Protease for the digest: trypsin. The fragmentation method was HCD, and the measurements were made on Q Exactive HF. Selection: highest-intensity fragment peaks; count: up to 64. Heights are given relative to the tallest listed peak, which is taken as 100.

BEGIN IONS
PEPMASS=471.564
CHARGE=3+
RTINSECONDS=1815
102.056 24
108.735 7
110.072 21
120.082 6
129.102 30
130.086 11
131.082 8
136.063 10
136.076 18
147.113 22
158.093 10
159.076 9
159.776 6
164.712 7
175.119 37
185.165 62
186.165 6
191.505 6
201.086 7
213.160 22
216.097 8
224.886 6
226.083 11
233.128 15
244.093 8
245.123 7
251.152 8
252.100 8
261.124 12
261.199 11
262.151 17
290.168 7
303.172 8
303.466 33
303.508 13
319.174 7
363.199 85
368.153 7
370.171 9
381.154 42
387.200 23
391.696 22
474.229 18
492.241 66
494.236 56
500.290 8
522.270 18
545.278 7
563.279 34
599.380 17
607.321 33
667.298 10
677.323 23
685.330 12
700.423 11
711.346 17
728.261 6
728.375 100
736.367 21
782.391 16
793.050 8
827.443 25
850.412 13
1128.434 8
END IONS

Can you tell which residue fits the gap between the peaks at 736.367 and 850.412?
The interval measures 114.045 and matches asparagine (N), residue mass 114.043.

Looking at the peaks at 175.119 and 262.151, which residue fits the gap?
The spacing of 87.032 matches serine (S), whose residue mass is 87.032.

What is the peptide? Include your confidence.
{"DQHLIENAETSR": "99%"}

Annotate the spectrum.
175.119 is y1+; 262.151 is y2+; 363.199 is y3+; 492.241 is y4+; 563.279 is y5+; 677.323 is y6+; 244.093 is b2+; 381.154 is b3+; 494.236 is b4+; 607.321 is b5+; 736.367 is b6+; 850.412 is b7+; 158.093 is y1-NH3+; 245.123 is y2-NH3+; 474.229 is y4-H2O+; 226.083 is b2-H2O+; 216.097 is a2+; 201.086 is internal AE; 251.152 is internal HL; 102.056 is imm. E; 110.072 is imm. H

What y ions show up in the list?
y1, y2, y3, y4, y5 and y6.